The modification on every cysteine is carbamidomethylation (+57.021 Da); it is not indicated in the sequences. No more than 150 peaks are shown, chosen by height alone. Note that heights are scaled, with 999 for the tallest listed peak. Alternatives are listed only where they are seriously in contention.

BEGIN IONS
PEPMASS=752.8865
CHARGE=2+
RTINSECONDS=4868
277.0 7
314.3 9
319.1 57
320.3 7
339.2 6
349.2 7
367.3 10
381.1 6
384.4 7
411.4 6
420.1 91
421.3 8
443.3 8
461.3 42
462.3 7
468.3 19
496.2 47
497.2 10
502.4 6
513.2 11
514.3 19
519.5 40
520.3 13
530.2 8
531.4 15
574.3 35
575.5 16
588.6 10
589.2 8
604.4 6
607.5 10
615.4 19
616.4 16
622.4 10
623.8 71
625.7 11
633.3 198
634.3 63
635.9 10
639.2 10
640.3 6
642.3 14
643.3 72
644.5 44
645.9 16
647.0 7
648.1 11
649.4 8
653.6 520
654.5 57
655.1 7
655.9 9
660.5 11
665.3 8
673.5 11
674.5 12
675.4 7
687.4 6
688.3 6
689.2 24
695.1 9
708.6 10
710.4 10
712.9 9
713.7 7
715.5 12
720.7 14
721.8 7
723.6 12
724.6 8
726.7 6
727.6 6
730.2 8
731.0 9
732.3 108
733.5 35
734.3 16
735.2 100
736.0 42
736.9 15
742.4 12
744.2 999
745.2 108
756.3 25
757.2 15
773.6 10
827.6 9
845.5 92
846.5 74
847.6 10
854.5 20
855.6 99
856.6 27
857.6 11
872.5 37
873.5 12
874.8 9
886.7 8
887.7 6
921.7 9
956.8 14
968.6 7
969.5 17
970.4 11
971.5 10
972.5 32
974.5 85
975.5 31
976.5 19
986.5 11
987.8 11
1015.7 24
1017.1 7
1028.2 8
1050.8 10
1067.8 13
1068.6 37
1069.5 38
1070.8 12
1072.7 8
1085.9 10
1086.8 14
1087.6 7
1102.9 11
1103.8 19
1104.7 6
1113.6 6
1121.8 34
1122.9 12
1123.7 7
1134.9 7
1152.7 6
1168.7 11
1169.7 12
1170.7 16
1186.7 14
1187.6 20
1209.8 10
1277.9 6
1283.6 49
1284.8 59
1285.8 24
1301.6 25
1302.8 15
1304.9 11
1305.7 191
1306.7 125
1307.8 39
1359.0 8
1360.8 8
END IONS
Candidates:
1) QAPSFELVNVTDGK 0.99
Mods: none; Matched intensity: 57%; Backbone bonds with an ion: 9 of 13; Protein match: Peroxiredoxin (HNR31_002113, A0A7V9Z7E9); Location: 14-27; Species: Thermaerobacillus caldiproteolyticus; Residues whose order the peaks leave open: Q1-A2, P3-F5, G13-K14
Assigned peaks: 319.1 y3 +DGK, 420.1 y4 +T, 519.5 y5 +V, 633.3 y6 +N, 732.3 y7 +V, 845.5 y8 +L, 974.5 y9 +E, 1305.7 y12 +PSF, 653.6 y12²⁺, 872.5 b8, 1301.6 b12, 643.3 b6-NH3, 1068.6 b10-NH3, 1283.6 b12-H2O, 744.2 parent-H2O²⁺, 520.3 y5 13C, 634.3 y6 13C, 733.5 y7 13C, 873.5 b8 13C, 975.5 y9 13C, 1302.8 b12 13C, 1306.7 y12 13C

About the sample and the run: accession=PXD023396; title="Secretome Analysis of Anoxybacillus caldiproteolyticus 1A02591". The biological source of the sample is Thermaerobacillus caldiproteolyticus. Culture supernatant after 12 h at 55°C in casein medium; proteins precipitated with TCA/acetone, denatured in guanidine-HCl, reduced, alkylated, trypsin digested, ZipTip C18 desalted; LC-MS/MS on LTQ Orbitrap Elite. Conditions of this sample: strain: 1A02591; material: culture supernatant (secretome); medium: casein medium (0.3% casein, 0.2% yeast extract, artificial seawater, pH 7.5); time: 12 h growth at 55°C; extract: TCA/acetone precipitated proteins, trypsin digest; genome: JAEILW000000000. Peptides were produced with trypsin as the protease. Spectra were acquired by CID fragmentation; the instrument was LTQ Orbitrap Elite. Expect fragment mass errors of up to 0.5 m/z.